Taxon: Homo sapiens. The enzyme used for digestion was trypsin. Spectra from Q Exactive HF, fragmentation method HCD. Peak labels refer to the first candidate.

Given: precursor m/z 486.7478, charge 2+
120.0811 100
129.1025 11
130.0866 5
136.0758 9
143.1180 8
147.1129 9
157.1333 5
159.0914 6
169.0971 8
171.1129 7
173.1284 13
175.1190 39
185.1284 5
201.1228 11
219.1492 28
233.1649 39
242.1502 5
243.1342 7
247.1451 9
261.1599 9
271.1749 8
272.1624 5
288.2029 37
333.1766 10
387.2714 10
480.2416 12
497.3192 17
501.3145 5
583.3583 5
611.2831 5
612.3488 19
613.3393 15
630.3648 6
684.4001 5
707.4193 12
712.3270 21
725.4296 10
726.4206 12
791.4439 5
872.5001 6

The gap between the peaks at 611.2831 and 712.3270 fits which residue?
The gap comes to 101.0439. The residue that fits is threonine (T), residue mass 101.0477.

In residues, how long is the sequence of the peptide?
8 residues in total.

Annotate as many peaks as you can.
y1 147.1129
y3 333.1766
y4 480.2416
y5 611.2831
y6 712.3270
b2 261.1599
y1-H2O 129.1025
y1-NH3 130.0866
a2 233.1649
imm. F 120.0811

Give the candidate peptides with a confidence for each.
FLTMFGEK
Match confidence: very strong, 99%

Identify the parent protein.
Myosin regulatory light polypeptide 9 (MYL9, P24844), residues 86 to 93; the same sequence is also encoded elsewhere (other genes: 5).

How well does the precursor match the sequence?
Compared with the calculated m/z (486.7466), the error amounts to +2.5 ppm.